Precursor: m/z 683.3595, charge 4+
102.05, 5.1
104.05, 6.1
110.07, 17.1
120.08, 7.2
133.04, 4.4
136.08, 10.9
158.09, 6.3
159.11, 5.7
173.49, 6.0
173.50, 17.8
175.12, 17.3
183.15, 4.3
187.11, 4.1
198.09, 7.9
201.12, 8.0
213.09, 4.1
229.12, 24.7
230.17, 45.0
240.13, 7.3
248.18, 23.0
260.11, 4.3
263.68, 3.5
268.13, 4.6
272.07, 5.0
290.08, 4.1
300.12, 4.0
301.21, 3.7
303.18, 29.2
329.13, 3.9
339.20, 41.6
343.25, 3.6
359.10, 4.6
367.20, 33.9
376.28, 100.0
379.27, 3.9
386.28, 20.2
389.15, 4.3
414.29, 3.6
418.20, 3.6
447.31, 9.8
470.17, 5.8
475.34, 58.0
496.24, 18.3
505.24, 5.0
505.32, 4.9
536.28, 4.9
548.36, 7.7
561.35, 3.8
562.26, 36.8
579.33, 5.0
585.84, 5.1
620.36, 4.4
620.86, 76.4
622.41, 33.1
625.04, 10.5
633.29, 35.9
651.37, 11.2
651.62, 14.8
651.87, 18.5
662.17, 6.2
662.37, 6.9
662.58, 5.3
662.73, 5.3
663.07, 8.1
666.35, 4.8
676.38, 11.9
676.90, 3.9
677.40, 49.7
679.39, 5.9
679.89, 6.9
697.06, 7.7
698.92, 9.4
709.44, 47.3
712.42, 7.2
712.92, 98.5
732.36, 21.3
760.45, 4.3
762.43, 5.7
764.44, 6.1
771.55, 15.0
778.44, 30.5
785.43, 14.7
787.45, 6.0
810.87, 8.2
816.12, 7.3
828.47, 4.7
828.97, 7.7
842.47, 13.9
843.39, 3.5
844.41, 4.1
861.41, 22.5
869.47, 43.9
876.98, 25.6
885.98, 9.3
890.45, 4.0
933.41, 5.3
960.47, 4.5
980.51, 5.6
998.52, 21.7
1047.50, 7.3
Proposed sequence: (tmt)-ALK(tmt)PPC(cam)DLAMQSVEVAGSDGAR
Assignment confidence: 99%
Next best: none found
Modifications: a TMT 6/10/11-plex tag on the N-terminus, a TMT 6/10/11-plex tag on K3 and carbamidomethylation on C6 | Cleavages seen: 17 of 21 | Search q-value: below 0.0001 | From protein: Long-chain-fatty-acid--CoA ligase (ACSL1, A0A0B8S0C6) | Residues: 51-72 | Neutral mass: 2729.409 Da | Stretches of unproven order: P4-D7, G20-A21
Matched peaks: E immonium at 102.05; M immonium at 104.05; C(cam) immonium at 133.04; y1-NH3 at 158.09; y1 at 175.12; whole tag at 230.17; b1 at 301.21; y3 at 303.18; b3++ at 386.28; int(C(cam)DL) at 389.15; b2 at 414.29; y4 at 418.20; int(PPC(cam)D) at 470.17; y5 at 505.24; y6 at 562.26; b7++ at 620.86; y7 at 633.29; b8++ at 677.40; b9++ at 712.92; y8 at 732.36; b3 at 771.55; b10++ at 778.44; b11++ at 842.47; y9-H2O at 843.39; y9 at 861.41; b12-H2O++ at 876.98; b12++ at 885.98; y10 at 960.47; y11 at 1047.50

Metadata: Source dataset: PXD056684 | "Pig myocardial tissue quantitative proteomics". This one is from Sus scrofa domesticus. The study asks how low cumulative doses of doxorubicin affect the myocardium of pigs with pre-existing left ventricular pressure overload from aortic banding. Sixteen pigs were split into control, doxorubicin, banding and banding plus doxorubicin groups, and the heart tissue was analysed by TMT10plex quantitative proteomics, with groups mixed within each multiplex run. Experimental condition: strain: Large White; material: myocardial tissue. enzyme=trypsin. Fragmentation by HCD; spectra measured on Orbitrap Fusion.